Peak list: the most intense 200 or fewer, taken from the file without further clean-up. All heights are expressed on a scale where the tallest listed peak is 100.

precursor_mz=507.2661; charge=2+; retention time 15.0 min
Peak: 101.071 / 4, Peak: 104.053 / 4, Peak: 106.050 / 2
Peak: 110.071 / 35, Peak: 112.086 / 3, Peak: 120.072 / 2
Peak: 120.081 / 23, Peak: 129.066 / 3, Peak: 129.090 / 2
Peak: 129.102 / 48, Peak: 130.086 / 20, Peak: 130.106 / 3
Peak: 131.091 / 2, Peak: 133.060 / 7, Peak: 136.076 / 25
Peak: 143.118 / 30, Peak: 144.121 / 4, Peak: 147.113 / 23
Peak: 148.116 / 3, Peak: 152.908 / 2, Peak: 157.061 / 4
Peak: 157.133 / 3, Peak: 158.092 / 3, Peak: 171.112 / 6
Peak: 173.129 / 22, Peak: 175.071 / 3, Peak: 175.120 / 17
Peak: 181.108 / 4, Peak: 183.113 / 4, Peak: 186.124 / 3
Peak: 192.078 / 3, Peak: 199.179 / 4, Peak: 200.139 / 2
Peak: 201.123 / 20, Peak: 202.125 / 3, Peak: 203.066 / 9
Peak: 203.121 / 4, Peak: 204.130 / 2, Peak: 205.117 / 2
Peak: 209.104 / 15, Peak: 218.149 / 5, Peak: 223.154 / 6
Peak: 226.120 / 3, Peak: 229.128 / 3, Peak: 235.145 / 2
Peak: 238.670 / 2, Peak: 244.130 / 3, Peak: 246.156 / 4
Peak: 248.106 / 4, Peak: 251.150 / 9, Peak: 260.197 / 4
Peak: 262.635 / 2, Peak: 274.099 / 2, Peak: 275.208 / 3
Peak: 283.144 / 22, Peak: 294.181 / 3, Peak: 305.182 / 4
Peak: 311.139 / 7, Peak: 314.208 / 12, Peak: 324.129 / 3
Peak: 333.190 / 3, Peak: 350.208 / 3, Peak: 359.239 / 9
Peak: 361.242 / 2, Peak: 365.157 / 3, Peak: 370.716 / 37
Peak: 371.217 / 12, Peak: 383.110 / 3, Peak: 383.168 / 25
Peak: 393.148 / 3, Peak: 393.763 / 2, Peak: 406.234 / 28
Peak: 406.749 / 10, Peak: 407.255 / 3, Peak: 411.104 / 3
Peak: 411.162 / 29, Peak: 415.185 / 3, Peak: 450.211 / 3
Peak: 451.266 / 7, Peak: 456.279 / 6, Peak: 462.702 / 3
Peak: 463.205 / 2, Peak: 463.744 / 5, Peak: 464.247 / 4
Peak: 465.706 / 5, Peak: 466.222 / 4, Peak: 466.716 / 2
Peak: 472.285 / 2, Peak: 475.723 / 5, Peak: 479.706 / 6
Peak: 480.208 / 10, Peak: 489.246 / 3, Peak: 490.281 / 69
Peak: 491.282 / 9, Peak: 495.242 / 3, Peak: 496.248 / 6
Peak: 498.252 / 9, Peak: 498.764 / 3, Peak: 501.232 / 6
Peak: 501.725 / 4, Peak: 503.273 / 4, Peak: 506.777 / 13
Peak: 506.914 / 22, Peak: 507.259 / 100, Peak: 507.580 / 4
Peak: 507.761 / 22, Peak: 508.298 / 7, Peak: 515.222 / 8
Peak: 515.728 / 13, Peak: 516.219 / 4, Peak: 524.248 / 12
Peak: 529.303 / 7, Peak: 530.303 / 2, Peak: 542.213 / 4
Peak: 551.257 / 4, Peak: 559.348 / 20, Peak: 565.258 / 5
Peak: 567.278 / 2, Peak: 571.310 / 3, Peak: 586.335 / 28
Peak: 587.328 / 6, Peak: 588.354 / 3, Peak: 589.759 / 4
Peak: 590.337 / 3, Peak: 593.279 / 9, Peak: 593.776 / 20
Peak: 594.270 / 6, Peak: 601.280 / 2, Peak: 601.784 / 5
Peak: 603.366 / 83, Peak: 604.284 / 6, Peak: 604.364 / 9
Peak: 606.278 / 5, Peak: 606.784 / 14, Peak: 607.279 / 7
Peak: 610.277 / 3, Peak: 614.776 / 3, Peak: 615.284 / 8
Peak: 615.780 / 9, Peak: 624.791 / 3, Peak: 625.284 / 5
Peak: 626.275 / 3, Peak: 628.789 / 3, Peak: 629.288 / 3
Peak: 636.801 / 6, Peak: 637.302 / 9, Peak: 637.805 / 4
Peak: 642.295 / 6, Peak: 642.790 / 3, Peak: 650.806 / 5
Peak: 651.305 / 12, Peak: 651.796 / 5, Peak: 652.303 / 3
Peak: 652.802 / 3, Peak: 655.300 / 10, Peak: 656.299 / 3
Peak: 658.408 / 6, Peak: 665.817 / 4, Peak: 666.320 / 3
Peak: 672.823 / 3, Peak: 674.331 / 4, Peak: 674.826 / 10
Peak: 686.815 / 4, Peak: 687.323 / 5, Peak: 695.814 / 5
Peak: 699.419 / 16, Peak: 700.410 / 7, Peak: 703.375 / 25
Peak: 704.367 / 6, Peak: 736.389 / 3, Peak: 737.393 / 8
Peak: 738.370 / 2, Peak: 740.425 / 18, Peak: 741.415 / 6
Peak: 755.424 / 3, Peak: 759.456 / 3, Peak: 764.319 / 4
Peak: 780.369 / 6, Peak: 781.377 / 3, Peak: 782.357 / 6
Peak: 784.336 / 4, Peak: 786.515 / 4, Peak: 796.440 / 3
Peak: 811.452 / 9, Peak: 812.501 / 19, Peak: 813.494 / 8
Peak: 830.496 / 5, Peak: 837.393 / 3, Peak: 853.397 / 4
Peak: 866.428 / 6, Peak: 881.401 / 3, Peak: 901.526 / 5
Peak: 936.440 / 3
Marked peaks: 175.120 -> y(1), 246.156 -> y(2), 359.239 -> y(3), 490.281 -> y(4), 603.366 -> y(5), 740.425 -> y(6), 370.716 -> y(6)++, 811.452 -> y(7), 406.234 -> y(7)++, 463.744 -> y(8)++, 203.066 -> b(2), 274.099 -> b(3), 411.162 -> b(4), 524.248 -> b(5), 158.092 -> y(1)-NH3, 229.128 -> y(2)-NH3, 586.335 -> y(5)-NH3, 393.148 -> b(4)-H2O, 175.071 -> a(2), 383.168 -> a(4), 496.248 -> a(5), 498.252 -> precursor-H2O++, 324.129 -> internal-DAH, 104.053 -> imm M, 110.071 -> imm H, 112.086 -> imm R-NH3, 371.217 -> y(6)++ iso1, 464.247 -> y(8)++ iso1, 491.282 -> y(4) iso1, 604.364 -> y(5) iso1
ID: SDAHIMIAR, probability 99%
PTMs: none | Chemical formula: C42H72N14O13S | Precursor error: +5.2 ppm | Backbone bonds with an ion: 8 of 8 | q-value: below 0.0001 | From protein: Tetratricopeptide TPR_1 repeat-containing protein (Celly_2286, F0RGB5) | Organism: Cellulophaga lytica | Observed mass: 1012.518 Da

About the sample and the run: The study's record names Cellulophaga lytica and Pseudosulfitobacter pseudonitzschiae. Recorded for this sample: material: cells from agar colonies; medium: RMAR agar (1.2% agar). Protein digestion was performed with trypsin. Recorded with HCD fragmentation (instrument: Orbitrap Exploris 480).